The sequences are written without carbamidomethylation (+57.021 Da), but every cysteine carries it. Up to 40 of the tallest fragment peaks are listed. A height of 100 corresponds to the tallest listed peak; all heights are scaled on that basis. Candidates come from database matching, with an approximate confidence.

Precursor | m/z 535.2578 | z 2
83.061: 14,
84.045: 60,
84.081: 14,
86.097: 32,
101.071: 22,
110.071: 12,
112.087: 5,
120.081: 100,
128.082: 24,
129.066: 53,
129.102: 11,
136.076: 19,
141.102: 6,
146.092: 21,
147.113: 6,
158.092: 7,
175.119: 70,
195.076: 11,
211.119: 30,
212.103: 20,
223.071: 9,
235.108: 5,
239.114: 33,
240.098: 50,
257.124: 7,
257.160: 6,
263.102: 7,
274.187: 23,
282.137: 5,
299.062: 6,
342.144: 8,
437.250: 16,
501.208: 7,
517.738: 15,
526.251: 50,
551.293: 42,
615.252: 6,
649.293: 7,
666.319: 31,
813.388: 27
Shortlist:
#1 QQFDNYVR	99%
PTMs: none
Monoisotopic mass: 1068.4989 Da
Error: +2.0 ppm
Species: Aliivibrio salmonicida
Neutral mass: 1068.501 Da
Order taken from the database: none
Assignments: immonium F 120.08, y(1) 175.12, immonium Q-NH3 84.05, parent-H2O^2 526.25, b(2)-NH3 240.10, y(4) 551.29, b(2)-H2O 239.11, y(5) 666.32, y(6) 813.39, y(2) 274.19, a(1) 101.07, immonium Y 136.08, y(3) 437.25, b(4)-H2O 501.21, b(2) 257.12, y(1)-NH3 158.09, internal-FD 263.10, y(5)-NH3 649.29, y(2)-NH3 257.16, b(5)-H2O 615.25, internal-FD-CO 235.11, immonium R-NH3 112.09

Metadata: The sample was taken from Aliivibrio salmonicida LFI1238. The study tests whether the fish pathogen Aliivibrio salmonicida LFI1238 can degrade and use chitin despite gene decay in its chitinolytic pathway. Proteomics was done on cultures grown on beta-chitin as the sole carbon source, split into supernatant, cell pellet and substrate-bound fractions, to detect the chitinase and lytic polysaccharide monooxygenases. Sample details: strain: LFI1238; medium: minimal medium with 1% beta-chitin as sole carbon source; time: mid-exponential phase. The sample was digested using trypsin. Run on Q Exactive, fragmented with HCD.